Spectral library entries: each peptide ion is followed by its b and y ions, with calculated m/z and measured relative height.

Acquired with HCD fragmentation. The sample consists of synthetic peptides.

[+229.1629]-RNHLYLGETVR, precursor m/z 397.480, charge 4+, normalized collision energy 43
175.12 579 y1
193.64 30 b1^2
213.13 10 b3^3
250.66 190 b2^2
274.19 200 y2
319.19 999 b3^2
375.24 490 y3
375.73 559 b4^2
386.27 40 b1
457.26 230 b5^2
500.31 150 b2
504.28 80 y4
513.81 20 b6^2
542.32 20 b7^2
544.30 30 y9^2
561.30 230 y5
637.37 230 b3
674.38 20 y6
750.46 40 b4

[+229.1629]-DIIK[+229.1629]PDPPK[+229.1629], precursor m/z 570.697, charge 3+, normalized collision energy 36
345.20 50 b1
376.28 250 y1
458.28 40 b2
464.82 80 b4^2
473.33 90 y2
570.38 529 y3
570.86 999 b6^2
571.37 919 b3
683.45 20 y8^2
782.46 10 y5
1140.70 20 b6

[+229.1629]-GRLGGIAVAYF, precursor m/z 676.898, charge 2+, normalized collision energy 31
166.09 50 y1
329.15 190 y2
392.26 20 b6^2
400.19 10 y3
427.77 160 b7^2
443.29 10 b2
477.31 440 b8^2
512.83 999 b9^2
594.36 589 b10^2
783.50 30 b6
854.54 100 b7
953.61 140 b8
1024.65 290 b9
1187.71 30 b10

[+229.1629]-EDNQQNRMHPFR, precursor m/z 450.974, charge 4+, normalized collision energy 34
175.12 230 y1
210.12 819 y3^2
278.65 20 y4^2
322.19 340 y2
359.21 140 b1
362.52 10 y8^3
405.21 20 y9^3
419.24 999 y3
422.22 40 y6^2
443.22 70 y10^3
461.55 10 b9^3
474.24 470 b2
479.25 310 y7^2
543.27 410 y8^2
556.30 60 y4
557.78 410 b7^2
588.28 200 b3
607.30 110 y9^2
623.30 280 b8^2
664.33 10 y10^2
687.34 20 y5
691.83 220 b9^2
716.34 60 b4
721.84 20 y11^2

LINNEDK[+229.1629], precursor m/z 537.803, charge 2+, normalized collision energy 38
227.18 240 b2
376.28 999 y1
491.30 819 y2
620.35 390 y3
734.39 320 y4
848.43 509 y5

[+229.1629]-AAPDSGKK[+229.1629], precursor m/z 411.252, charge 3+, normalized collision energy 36
252.69 90 y2^2
281.20 110 y3^2
301.21 250 b1
324.72 240 y4^2
372.24 759 b2
376.28 999 y1
382.23 40 y5^2
430.76 60 y6^2
469.30 30 b3
504.37 130 y2
561.39 150 y3
584.32 549 b4
648.42 80 y4
671.36 60 b5
728.38 50 b6
763.45 50 y5
860.50 20 y6

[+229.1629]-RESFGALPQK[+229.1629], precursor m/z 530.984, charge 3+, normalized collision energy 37
252.67 10 y2^2
258.16 10 b2^2
301.20 549 y3^2
357.74 20 y4^2
375.21 20 b4^2
376.28 430 y1
386.27 30 b1
403.72 190 b5^2
439.24 529 b6^2
495.78 280 b7^2
504.33 380 y2
515.31 10 b2
544.31 30 b8^2
601.39 999 y3
608.34 30 b9^2
714.47 40 y4
806.44 110 b5
842.53 10 y6
877.47 420 b6
990.56 160 b7
1215.67 10 b9

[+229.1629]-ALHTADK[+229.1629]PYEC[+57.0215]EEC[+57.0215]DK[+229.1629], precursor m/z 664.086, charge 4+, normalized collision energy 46
276.18 250 b3^2
301.21 659 b1
326.70 180 b4^2
362.22 20 b5^2
376.28 759 y1
399.24 80 b7^3
414.29 999 b2
419.73 160 b6^2
491.30 330 y2
551.35 220 b3
598.36 150 b7^2
651.33 260 y3
652.40 40 b4
723.44 20 b5
728.42 20 b9^2
780.38 100 y4
838.46 220 b6
909.42 40 y5
1069.45 20 y6